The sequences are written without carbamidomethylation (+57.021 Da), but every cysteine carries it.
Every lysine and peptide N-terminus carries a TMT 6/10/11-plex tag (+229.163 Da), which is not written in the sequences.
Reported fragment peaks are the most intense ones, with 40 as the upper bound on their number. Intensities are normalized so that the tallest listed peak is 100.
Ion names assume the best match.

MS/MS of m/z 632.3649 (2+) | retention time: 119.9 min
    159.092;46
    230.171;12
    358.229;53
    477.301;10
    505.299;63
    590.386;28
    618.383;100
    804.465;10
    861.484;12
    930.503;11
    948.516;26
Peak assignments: b1 at 358.23; b2 at 505.30; b3 at 618.38; b4 at 804.47; b5 at 861.48; b6 at 948.52; b6-H2O at 930.50; a2 at 477.30; a3 at 590.39; imm W at 159.09; cleaved tag at 230.17
Sequence: QFLWGSALL (0.99)
Monoisotopic mass: 1262.7226 Da; Error: -5.8 ppm; Intensity explained: 100%; Backbone bonds with an ion: 6 of 8; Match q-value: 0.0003; Organism: Danio rerio; Measured neutral mass: 1262.715 Da; Peptide ends: one end was not made by the enzyme

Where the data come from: The sample was sourced from Danio rerio. Sample conditions: material: liver; time: 21 days exposure. Proteolysis: trypsin. The measurements were made on Q Exactive.